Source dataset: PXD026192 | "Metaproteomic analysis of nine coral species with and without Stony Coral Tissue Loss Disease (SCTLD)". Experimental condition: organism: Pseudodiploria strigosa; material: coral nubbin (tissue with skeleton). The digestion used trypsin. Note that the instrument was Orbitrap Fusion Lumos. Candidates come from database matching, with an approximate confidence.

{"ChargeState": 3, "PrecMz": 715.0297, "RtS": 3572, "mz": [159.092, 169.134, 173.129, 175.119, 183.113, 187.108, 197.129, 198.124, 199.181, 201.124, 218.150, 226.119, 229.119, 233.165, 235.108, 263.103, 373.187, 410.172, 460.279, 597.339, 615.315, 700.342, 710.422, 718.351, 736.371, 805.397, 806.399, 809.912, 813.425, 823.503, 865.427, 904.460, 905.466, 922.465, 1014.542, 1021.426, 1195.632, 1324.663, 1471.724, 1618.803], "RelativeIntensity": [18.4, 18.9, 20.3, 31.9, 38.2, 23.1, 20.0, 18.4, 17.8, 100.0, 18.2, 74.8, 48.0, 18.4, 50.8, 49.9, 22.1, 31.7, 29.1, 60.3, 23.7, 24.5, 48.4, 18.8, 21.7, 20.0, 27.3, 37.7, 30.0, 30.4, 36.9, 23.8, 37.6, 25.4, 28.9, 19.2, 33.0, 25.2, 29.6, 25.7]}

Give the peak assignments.
198.124: PQ-28 internal
201.124: a2
218.150: y2
226.119: PQ internal
229.119: b2
373.187: PQF internal
460.279: y4
597.339: y5
615.315: y15(3+)
710.422: y6
736.371: y12(2+)
809.912: y13(2+)
823.503: y7
865.427: y14-17(2+)
922.465: y15(2+)
1195.632: y10
1324.663: y11
1471.724: y12
1618.803: y13

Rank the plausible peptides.
EVAPQFFQ(+0.98)DEQIIHELAK [0.98]